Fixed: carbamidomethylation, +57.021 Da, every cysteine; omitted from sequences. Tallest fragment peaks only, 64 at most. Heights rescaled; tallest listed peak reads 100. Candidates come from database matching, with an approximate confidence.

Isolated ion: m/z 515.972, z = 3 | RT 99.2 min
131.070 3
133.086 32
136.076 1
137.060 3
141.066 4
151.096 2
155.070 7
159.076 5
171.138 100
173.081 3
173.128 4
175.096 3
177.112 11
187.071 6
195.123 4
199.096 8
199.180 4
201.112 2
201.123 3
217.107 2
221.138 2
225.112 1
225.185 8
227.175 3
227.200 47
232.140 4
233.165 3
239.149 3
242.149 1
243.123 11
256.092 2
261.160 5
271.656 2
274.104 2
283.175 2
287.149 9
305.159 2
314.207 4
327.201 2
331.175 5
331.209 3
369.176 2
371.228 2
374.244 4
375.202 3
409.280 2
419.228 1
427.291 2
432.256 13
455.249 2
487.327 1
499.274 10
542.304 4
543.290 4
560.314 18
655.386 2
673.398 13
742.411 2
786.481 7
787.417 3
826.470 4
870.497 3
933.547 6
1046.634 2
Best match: GESILLFLIQTVGR
Confidence: 99%
Modifications: none
Matched intensity: 25%
Backbone bonds with an ion: 10 of 13
Organism: Drosophila melanogaster
Precursor neutral mass: 1544.894 Da
Peak labels: 159.076 [a2]; 187.071 [b2]; 232.140 [y2]; 256.092 [b3-18]; 271.656 [y5-18(2+)]; 274.104 [b3]; 314.207 [internal-SIL]; 331.209 [y3]; 369.176 [b4-18]; 374.244 [internal-LLF]; 427.291 [internal-SILL]; 432.256 [y4]; 487.327 [internal-ILLF]; 542.304 [y5-18]; 543.290 [y5-17]; 560.314 [y5]; 655.386 [y6-18]; 673.398 [y6]; 742.411 [b7-18]; 786.481 [y7]; 933.547 [y8]; 1046.634 [y9]

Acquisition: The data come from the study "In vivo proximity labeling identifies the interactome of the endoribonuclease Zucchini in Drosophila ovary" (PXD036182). Sample species: Drosophila melanogaster. Conditions of this sample: material: ovary; genotype: transgenic Zucchini-TurboID; treatment: bait: Zucchini-TurboID; extract: streptavidin-enriched biotinylated peptides. The digesting enzyme was trypsin. MS instrument: Orbitrap Eclipse | fragmentation: HCD.